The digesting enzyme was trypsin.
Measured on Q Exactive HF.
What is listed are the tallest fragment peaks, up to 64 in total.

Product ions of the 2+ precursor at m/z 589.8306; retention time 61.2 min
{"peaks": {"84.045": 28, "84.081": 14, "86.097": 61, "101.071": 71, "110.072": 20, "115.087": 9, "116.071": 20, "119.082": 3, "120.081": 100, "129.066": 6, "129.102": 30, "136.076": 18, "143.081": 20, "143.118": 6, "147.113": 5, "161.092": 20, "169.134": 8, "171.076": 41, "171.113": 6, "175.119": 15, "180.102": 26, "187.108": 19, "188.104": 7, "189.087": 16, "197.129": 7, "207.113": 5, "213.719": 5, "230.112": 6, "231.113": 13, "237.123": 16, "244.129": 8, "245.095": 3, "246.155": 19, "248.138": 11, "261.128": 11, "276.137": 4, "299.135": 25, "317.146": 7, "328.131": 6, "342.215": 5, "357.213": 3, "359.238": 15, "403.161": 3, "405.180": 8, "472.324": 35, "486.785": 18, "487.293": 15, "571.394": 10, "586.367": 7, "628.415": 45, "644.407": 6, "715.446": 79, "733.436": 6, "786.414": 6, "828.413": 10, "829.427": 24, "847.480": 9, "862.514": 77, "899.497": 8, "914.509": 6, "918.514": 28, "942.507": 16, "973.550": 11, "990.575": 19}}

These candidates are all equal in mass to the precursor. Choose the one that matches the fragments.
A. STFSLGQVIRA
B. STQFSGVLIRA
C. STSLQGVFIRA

The answer is B. How many b and y ions match? 5 for A, 10 for B and 4 for C.

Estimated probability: 99%
Fragment matches: imm(Q-NH3) = 84.045, imm(L/I) = 86.097, imm(Q) = 101.071, imm(F) = 120.081, a(2)+ = 161.092, b(2)-H2O+ = 171.076, b(2)+ = 189.087, internal TQ = 230.112, internal SGV = 244.129, y(2)+ = 246.155, b(3)-H2O+ = 299.135, b(3)+ = 317.146, y(3)-NH3+ = 342.215, internal SGVL = 357.213, y(3)+ = 359.238, y(4)+ = 472.324, y(9)-H2O++ = 486.785, y(5)+ = 571.394, y(6)+ = 628.415, y(7)+ = 715.446, y(8)+ = 862.514, y(9)-NH3+ = 973.550, y(9)+ = 990.575